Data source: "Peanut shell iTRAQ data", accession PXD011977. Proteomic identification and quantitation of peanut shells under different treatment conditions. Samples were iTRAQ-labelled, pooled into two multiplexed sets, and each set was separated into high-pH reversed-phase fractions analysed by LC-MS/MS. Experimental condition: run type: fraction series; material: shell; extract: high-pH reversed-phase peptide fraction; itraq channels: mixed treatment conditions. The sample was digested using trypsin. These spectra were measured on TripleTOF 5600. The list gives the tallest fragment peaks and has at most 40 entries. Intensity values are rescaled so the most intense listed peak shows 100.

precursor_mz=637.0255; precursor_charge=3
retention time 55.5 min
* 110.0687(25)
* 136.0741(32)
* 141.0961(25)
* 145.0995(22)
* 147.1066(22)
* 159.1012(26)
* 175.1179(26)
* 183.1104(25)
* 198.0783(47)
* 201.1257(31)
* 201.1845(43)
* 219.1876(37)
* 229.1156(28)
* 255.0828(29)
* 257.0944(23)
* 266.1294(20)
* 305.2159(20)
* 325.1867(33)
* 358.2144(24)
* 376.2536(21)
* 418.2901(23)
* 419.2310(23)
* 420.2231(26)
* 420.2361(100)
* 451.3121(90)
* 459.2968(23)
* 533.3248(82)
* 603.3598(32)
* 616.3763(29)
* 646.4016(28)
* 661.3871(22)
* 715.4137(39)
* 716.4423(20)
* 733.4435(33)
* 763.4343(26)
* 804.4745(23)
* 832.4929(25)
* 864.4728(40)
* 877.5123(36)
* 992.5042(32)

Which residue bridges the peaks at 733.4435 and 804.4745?
The two peaks differ by 71.0310; this matches alanine (A), residue mass 71.0371.

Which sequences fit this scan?
  [+304.2054]-DLISAIDNFQLSLR	confident, 99%

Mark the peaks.
420.2361 (b1) | 533.3248 (b2) | 715.4137 (b4-H2O) | 733.4435 (b4) | 992.5042 (y8) | 616.3763 (y5) | 646.4016 (b3) | 175.1179 (y1) | 763.4343 (y6) | 358.2144 (y3-NH3) | 804.4745 (b5)